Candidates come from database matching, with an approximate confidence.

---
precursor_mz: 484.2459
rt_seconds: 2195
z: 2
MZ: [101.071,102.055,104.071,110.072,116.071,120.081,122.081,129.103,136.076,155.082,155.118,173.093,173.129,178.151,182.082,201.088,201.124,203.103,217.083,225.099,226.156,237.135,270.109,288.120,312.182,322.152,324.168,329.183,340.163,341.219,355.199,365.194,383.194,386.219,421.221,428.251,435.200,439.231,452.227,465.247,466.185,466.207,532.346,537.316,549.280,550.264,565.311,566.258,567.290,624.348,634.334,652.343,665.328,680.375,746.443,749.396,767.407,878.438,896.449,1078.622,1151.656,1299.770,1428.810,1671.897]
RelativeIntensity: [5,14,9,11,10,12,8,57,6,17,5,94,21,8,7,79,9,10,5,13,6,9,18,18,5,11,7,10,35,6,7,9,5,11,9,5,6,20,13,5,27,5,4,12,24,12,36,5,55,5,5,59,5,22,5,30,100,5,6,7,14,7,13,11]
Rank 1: AESIQVHSP
Assignment confidence: high, 99%
Elemental formula: C41H66N12O15
Precursor mass error: +0.2 ppm
Explained intensity: 64%
Bond coverage: 8 of 8
Organism: Homo sapiens
Order taken from the database: none
Fragment annotation:
  101.071 imm. Q
  102.055 imm. E
  110.072 imm. H
  116.071 y1
  173.093 a2
  173.129 int. SI-CO
  201.088 b2
  201.124 int. SI
  203.103 y2
  217.083 int. ES
  225.099 int. HS
  237.135 int. VH
  270.109 b3-H2O
  288.120 b3
  322.152 y3-H2O
  324.168 int. VHS
  329.183 int. SIQ
  340.163 y3
  341.219 int. IQV
  365.194 int. QVH
  421.221 y4-H2O
  428.251 int. SIQV
  439.231 y4
  452.227 int. QVHS
  549.280 y5-H2O
  550.264 y5-NH3
  567.290 y5
  680.375 y6
  749.396 y7-H2O
  767.407 y7
  878.438 y8-H2O
  896.449 y8

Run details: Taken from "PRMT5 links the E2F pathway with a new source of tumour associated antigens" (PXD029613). Sampled organism(s): Homo sapiens. Sample conditions: strain: HCT116; material: colon cancer cells. These are peptides measured without any protease digest. Acquired on Orbitrap Fusion Lumos.